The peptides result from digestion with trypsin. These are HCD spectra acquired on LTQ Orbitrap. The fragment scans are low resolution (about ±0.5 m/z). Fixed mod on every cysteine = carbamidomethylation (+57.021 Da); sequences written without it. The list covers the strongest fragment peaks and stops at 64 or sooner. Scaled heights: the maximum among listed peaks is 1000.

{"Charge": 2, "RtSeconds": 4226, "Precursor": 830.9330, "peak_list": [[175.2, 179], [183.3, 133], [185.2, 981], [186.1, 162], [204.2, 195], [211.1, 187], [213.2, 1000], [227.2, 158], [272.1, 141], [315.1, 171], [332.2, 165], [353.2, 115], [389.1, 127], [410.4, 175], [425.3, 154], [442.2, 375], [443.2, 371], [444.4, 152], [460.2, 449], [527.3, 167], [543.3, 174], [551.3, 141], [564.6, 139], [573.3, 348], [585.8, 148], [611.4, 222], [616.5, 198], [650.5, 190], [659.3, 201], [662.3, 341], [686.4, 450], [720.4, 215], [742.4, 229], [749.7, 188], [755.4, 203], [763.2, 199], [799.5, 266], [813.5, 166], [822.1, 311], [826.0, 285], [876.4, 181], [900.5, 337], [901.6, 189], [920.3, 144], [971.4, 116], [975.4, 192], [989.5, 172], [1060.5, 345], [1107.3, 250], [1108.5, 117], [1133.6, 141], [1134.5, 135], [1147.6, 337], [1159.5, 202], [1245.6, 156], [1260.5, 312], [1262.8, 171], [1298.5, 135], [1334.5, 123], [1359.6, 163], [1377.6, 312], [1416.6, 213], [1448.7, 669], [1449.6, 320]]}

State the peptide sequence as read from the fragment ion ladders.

Since the precursor at m/z 830.9330 has charge 2+, its neutral mass is 1659.851 Da.

y series, read from the C-terminus, starting from water plus a proton (19.018):
y2 204.2: +185.2 = a gap consistent with A + N, or G + K/Q
y3 332.2: +128.0 = K/Q
y4 460.2: +128.0 = K/Q
y5 573.3: +113.1 = L/I
y6 686.4: +113.1 = L/I
y7 799.5: +113.1 = L/I
y8 900.5: +101.0 = T
y9 1060.5: +160.0 = C(+57.02)
y10 1147.6: +87.1 = S
y12 1377.6: +230.0 = a gap consistent with D + D, or E + T, or M + V
y13 1448.7: +71.1 = A
Delta mass, final y ion to intact peptide (MH+): 212.2 = a gap consistent with D + P, or L/I + V

b-ion series, N-terminus onward, starting at 1.007 (a proton):
b2 213.2: +212.2 = a gap consistent with D + P, or L/I + V
b ion 975.4: +762.2 = residues left unassigned

Result: [212.2 Da]A[230.0 Da]SCTLLL(K/Q)(K/Q)[185.2 Da], incomplete where a mass is shown. Any L could be I.

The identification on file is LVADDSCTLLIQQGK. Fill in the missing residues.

The gap of 212.2 is LV, calculated 212.152.
The gap of 230.0 is DD, calculated 230.054.
The gap of 185.2 is GK, calculated 185.116.
Its calculated mass is 1659.850 Da, and the precursor gives 1659.851.

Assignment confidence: 99%
Peak labels:
a2 185.2
y2 204.2
b2 213.2
y3-NH3 315.1
y3 332.2
y4-H2O 442.2
y4 460.2
y5 573.3
y6 686.4
y7 799.5
p-H2O++ 822.1
y8 900.5
y8 13C 901.6
b9 975.4
y9 1060.5
y10 1147.6
y12-H2O 1359.6
y12 1377.6
y13 1448.7
y13 13C 1449.6